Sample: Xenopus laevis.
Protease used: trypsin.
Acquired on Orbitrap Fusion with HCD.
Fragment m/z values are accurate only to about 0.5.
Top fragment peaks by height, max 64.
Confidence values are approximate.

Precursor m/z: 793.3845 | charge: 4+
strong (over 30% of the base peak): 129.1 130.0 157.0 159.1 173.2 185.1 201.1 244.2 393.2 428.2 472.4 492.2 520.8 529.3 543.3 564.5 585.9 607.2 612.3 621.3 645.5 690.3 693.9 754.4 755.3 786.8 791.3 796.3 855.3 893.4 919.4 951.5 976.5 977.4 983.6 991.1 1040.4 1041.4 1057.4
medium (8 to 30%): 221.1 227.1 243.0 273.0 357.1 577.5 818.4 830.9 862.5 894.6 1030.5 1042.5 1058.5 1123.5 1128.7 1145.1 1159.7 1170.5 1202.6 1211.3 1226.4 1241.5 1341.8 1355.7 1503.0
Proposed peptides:
1) IAPFVSHNFNNLFSLENWGGATFDVAM[+15.9949]R (fairly high)
Mods: oxidation on M27
Chemical formula: C145H208N38O41S
Theoretical neutral mass: 3169.5080 Da
Bonds covered: 12 of 27
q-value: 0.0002
Annotated peaks:
393.2  y_3
492.2  y_4
607.2  y_5
754.4  y_6
855.3  y_7
428.2  y_7++
983.6  y_9
1040.4  y_10
520.8  y_10++
1226.4  y_11
185.1  b_2
564.5  b_10++
1241.5  b_11
621.3  b_11++
1123.5  b_20++
157.0  a_2 or y_1-H2O
159.1  W immonium
755.3  y_6 M+1
1041.4  y_10 M+1